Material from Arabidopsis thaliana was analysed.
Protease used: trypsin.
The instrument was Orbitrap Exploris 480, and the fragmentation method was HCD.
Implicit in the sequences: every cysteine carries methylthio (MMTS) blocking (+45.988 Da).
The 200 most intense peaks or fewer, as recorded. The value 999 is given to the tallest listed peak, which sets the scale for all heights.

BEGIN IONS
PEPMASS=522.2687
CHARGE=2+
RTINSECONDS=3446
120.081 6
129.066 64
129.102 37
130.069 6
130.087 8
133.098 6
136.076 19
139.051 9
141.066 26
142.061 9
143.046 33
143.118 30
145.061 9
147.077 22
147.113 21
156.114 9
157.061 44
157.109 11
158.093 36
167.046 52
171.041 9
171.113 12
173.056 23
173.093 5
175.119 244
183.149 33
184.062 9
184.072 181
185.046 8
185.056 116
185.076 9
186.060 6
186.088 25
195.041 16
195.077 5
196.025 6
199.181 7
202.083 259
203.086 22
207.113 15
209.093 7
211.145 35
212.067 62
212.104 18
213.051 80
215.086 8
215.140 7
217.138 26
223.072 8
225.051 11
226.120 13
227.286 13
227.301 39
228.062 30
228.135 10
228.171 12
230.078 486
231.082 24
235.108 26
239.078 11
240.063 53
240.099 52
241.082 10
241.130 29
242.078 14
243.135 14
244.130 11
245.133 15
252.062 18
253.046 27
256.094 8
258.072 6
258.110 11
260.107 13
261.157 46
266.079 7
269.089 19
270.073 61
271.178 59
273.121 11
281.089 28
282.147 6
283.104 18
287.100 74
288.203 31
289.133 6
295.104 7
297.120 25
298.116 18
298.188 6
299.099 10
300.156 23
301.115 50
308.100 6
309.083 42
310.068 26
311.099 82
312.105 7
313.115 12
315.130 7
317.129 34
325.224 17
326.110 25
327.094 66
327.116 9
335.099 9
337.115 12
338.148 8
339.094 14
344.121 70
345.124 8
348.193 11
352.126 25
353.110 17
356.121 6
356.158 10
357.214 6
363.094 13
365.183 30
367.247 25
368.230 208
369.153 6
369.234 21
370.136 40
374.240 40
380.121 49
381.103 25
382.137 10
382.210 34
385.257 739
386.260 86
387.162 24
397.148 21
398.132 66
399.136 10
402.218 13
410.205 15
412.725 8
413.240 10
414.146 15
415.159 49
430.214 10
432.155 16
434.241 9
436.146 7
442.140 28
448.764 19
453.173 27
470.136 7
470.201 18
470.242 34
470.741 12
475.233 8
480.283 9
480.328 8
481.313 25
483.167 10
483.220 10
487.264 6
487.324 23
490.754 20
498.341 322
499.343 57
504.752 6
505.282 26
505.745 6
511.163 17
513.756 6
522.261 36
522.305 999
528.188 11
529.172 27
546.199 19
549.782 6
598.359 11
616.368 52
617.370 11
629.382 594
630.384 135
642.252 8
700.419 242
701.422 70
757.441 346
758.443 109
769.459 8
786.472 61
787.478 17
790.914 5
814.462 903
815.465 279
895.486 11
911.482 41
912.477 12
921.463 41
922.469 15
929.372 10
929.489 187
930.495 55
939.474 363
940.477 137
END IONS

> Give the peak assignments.
175.119 y1 +R, 288.203 y2 +I, 385.257 y3 +P, 498.341 y4 +I, 629.382 y5 +M, 700.419 y6 +A, 757.441 y7 +G, 814.462 y8 +G, 929.489 y9 +D, 230.078 b2 +ND, 287.100 b3 +G, 344.121 b4 +G, 415.159 b5 +A, 546.199 b6 +M, 157.109 y1-H2O, 158.093 y1-NH3, 271.178 y2-NH3, 367.247 y3-H2O, 368.230 y3-NH3, 480.328 y4-H2O, 481.313 y4-NH3, 911.482 y9-H2O, 212.067 b2-H2O, 213.051 b2-NH3, 269.089 b3-H2O, 270.073 b3-NH3, 326.110 b4-H2O, 327.094 b4-NH3, 397.148 b5-H2O, 398.132 b5-NH3, 528.188 b6-H2O, 529.172 b6-NH3, 642.252 b7-NH3, 202.083 a2, 387.162 a5, 513.756 p-NH3++, 129.066 int(GA), 145.061 int(DG-CO), 173.056 int(DG), 183.149 int(IP-CO), 186.088 int(GGA), 203.086 int(AM), 211.145 int(IP), 217.138 int(MI-CO), 245.133 int(MI), 260.107 int(GAM), 301.115 int(DGGA), 317.129 int(GGAM), 130.069 int(GA) M+1, 231.082 b2 M+1, 327.116 b4-H2O M+1, 345.124 b4 M+1, 369.234 y3-NH3 M+1, 386.260 y3 M+1, 399.136 b5-NH3 M+1, 499.343 y4 M+1, 630.384 y5 M+1, 701.422 y6 M+1, 758.443 y7 M+1, 815.465 y8 M+1, 912.477 y9-H2O M+1, 930.495 y9 M+1

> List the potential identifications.
1. NDGGAMIPIR 0.99

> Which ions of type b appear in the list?
b2, b3, b4, b5 and b6.

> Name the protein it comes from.
S-adenosylmethionine synthase 3 (METK3, Q9SJL8), residues 178 to 187.